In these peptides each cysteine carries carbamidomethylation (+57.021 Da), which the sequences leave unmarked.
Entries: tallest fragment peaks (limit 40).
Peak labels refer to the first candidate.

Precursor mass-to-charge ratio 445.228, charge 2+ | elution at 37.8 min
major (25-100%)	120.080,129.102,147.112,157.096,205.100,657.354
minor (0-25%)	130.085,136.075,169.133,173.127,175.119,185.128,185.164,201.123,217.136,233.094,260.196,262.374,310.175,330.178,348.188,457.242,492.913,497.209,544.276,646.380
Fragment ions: y1 147.112, y2 310.175, y3 457.242, y4 544.276, y5 657.354, b2 233.094, y1-H2O 129.102, y1-NH3 130.085, a2 205.100, internal LS-CO 173.127, internal LS 201.123, internal LSF-H2O 330.178, internal LSF 348.188, immonium F 120.080, immonium Y 136.075
Top candidate: TMLSFYK 99%
Modified residues: none | Formula: C42H64N8O11S | Theoretical neutral mass: 888.4415 Da | Bonds covered: 5 of 6 | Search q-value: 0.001 | Protein: Protein cmt-1 (cmt-1, O01975) | Precursor neutral mass: 888.441 Da | Residues whose order the peaks leave open: T1-M2

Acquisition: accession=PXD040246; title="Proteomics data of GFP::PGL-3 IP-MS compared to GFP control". The origin of the sample is Caenorhabditis elegans. Sample details: material: embryos; treatment: heat stress (26 °C); extract: GFP-Trap immunoprecipitation. Enzyme used for proteolysis: trypsin. Instrument and fragmentation method: Orbitrap Exploris 480, HCD.